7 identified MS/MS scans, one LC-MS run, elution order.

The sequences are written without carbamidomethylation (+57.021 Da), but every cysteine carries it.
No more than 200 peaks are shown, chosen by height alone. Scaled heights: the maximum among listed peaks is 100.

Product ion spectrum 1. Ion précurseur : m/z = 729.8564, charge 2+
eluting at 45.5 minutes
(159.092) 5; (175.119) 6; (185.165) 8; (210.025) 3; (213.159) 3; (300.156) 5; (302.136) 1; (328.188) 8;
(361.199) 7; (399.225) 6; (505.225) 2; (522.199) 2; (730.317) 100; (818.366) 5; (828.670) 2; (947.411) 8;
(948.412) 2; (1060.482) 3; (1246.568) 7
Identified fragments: a2 (185.17); y9 (947.41); b3 (328.19); y12 (1246.57); b4 (399.23); y8 (818.37); internal-DAI (300.16); y10 (1060.48); b2 (213.16); y9 13C (948.41); y5 (505.23); y3-NH3 (302.14)
Interpretation: LVDAIEANQADDGK (90%)
Modified residues: none | Explained intensity: 32% | Precursor neutral mass: 1457.698 Da

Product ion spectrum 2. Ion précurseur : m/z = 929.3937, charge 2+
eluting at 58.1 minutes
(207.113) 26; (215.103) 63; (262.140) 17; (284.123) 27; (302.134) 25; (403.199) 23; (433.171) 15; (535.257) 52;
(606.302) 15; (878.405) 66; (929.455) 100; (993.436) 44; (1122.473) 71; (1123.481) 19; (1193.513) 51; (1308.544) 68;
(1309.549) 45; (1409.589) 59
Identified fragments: y10 (1122.47); y12 (1308.54); y8 (878.41); b2 (215.10); y13 (1409.59); y4 (535.26); y11 (1193.51); y12 13C (1309.55); y9 (993.44); b3-H2O (284.12); b3 (302.13); y10 13C (1123.48); y2 (262.14)
Interpretation: VDSFTDAEDGTNACLDK (99%)
Modified residues: only the fixed ones | Explained intensity: 77% | Precursor neutral mass: 1856.773 Da

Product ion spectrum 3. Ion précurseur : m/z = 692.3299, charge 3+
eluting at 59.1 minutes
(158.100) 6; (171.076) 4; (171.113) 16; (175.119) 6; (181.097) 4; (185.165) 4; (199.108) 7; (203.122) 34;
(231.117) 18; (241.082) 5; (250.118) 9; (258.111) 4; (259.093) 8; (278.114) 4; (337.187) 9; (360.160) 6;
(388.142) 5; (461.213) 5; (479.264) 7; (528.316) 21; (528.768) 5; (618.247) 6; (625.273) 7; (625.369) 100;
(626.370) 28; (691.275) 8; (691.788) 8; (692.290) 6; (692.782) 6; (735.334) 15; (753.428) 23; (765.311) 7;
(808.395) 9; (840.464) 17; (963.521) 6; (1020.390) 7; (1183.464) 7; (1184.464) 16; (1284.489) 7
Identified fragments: y7 (625.37); a2 (203.12); y7 13C (626.37); y9 (753.43); y6 (528.32); b2 (231.12); y10 (840.46); internal-APPA (337.19); internal-EE (259.09); b6 (765.31); internal-PPAAAA (479.26); b3 (360.16); b5 (618.25); internal-EE-H2O (241.08)
Interpretation: MVEEEFPSAGASSGAPPAAAAK (90%)
Modified residues: none | Explained intensity: 61% | Precursor neutral mass: 2073.968 Da

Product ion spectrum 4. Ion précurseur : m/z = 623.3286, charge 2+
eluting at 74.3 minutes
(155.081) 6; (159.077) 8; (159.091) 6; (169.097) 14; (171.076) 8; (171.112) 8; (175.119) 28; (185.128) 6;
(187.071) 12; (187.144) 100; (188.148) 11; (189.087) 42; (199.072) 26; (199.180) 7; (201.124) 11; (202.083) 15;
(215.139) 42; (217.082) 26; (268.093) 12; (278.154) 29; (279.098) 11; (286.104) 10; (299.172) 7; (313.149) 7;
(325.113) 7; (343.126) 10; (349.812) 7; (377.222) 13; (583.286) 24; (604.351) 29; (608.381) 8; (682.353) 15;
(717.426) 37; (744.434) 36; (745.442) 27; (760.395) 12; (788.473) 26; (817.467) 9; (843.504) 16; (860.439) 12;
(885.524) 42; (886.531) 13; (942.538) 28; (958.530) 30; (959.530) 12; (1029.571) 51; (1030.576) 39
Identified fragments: y10 (1029.57); a2 (189.09); y8 (885.52); y10 13C (1030.58); y6 (717.43); y2 (278.15); y5 (604.35); y9 (942.54); b2-H2O (199.07); b2 (217.08); y7 (788.47); internal-PA (169.10); y3 (377.22); y8 13C (886.53); b3-H2O (286.10); b4-H2O (343.13); internal-PALNIV (608.38); internal-SGPA (313.15); internal-ALN (299.17); internal-GP (155.08); internal-AL (185.13)
Interpretation: DTSGPALNIVMK (99%)
Modified residues: none | Explained intensity: 49% | Precursor neutral mass: 1244.643 Da

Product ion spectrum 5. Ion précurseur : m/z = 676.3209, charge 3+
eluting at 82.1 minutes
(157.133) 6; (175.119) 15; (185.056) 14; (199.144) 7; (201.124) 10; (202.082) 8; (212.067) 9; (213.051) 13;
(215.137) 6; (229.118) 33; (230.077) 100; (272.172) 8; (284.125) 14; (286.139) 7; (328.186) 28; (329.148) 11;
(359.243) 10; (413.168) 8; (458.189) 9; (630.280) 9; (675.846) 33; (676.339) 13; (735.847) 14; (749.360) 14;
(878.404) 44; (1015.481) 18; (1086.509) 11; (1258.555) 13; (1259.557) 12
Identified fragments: b2 (230.08); y7 (878.40); internal-VE (229.12); internal-VEV (328.19); y8 (1015.48); y1 (175.12); y13++ (735.85); y6 (749.36); y11 (1258.56); b2-NH3 (213.05); y11 13C (1259.56); b3 (329.15); y9 (1086.51); internal-VE-CO (201.12); y3 (359.24); b4 (458.19); b2-H2O (212.07); a2 (202.08); internal-LGD (286.14); internal-VV (199.14)
Interpretation: DNVEVVLGDAHETCEALR (99%)
Modified residues: only the fixed ones | Explained intensity: 78% | Precursor neutral mass: 2025.941 Da

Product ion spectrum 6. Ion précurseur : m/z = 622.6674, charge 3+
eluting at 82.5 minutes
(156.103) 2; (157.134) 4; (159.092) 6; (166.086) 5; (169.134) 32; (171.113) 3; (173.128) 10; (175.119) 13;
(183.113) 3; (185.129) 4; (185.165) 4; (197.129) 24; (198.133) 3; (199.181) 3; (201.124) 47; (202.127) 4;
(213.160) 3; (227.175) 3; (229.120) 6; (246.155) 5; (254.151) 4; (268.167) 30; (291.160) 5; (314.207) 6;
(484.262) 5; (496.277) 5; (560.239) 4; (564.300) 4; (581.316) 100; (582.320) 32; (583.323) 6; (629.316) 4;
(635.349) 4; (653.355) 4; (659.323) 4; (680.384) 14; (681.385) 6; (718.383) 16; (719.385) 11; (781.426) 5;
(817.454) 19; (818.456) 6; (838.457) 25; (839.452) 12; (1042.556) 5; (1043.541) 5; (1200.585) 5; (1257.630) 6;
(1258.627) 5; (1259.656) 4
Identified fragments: y5 (581.32); a2 (201.12); internal-PV-CO (169.13); y5 13C (582.32); internal-PVA (268.17); y8 (838.46); internal-PV (197.13); y6 (680.38); y1 (175.12); y6 13C (681.39); y5 13C2 (583.32); y13 (1257.63); b2 (229.12); b5 (496.28); y4 (484.26); y5++ (291.16); y7 (781.43); y10 (1042.56); y2 (246.16); y13 13C (1258.63); internal-AI-CO (157.13); y13++ (629.32); a2 13C (202.13); internal-AI (185.13); y5-NH3 (564.30); internal-PV 13C (198.13); internal-VA (171.11)
Interpretation: DLPVAIGGTGFGTVPTHAR (99%)
Modified residues: none | Explained intensity: 74% | Precursor neutral mass: 1864.980 Da

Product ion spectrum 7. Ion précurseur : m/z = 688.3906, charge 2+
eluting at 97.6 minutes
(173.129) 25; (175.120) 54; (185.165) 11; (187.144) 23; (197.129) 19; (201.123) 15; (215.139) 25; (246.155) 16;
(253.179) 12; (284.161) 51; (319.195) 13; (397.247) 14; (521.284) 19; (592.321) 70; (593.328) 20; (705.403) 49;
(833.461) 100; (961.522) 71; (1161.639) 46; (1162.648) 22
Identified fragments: y7 (833.46); y8 (961.52); y5 (592.32); y1 (175.12); b3-H2O (284.16); y6 (705.40); y10 (1161.64); b2 (215.14); internal-SL-CO (173.13); a2 (187.14); y10 13C (1162.65); y5 13C (593.33); b2-H2O (197.13); y4 (521.28); y2 (246.16); internal-SL (201.12); b4-H2O (397.25)
Interpretation: ITSLQQLAQFAR (99%)
Modified residues: none | Explained intensity: 95% | Precursor neutral mass: 1374.767 Da

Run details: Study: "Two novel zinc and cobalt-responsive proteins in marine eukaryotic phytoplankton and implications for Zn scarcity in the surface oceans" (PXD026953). Conditions of this sample: organism: Thalassiosira pseudonana; strain: CCMP1335; material: whole cells; treatment: cobalt added (no zinc); time: log phase; medium: EDTA-buffered trace metal seawater medium. The enzyme used for digestion was trypsin. Which instrument? Q Exactive.